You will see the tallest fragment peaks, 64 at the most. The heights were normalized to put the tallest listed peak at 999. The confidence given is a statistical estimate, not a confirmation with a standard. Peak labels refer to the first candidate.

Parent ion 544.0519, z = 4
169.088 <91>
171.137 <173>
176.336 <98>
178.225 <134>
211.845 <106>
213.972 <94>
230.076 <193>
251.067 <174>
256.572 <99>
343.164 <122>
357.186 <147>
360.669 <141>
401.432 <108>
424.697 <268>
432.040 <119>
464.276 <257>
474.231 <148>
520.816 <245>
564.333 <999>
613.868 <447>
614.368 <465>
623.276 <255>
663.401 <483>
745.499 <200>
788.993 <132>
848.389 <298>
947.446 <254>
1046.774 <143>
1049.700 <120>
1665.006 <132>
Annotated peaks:
464.28  y9^2+
520.82  y10^2+ +L
564.33  y11^2+ +S
613.87  y12^2+ +V
663.40  y13^2+ +V
623.28  b5
360.67  b6^2+ +P
848.39  b7 +Q
424.70  b7^2+
947.45  b8 +V
474.23  b8^2+
357.19  y4-17
614.37  y12^2+ 13C
Best candidate: DYRSTPQVVSLANRVIAGAR
Certainty: fairly high
Lower-ranked matches: n/a
PTMs: none; Formula: C93H157N31O29; Mass error: +1.0 ppm; Cleavages seen: 7 of 19; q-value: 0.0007; Neutral mass: 2172.178 Da

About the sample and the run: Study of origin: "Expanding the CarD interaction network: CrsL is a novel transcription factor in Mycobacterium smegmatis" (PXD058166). The sample originates from Mycolicibacterium smegmatis. Recorded for this sample: material: cells; genotype: wild type (untagged); time: exponential phase (6 h); medium: Middlebrook 7H9 with 0.2% glycerol and 0.05% Tween 80; extract: anti-FLAG immunoprecipitation eluate. Peptides were generated by digestion with trypsin. Fragmentation: HCD; instrument: Orbitrap Fusion Lumos.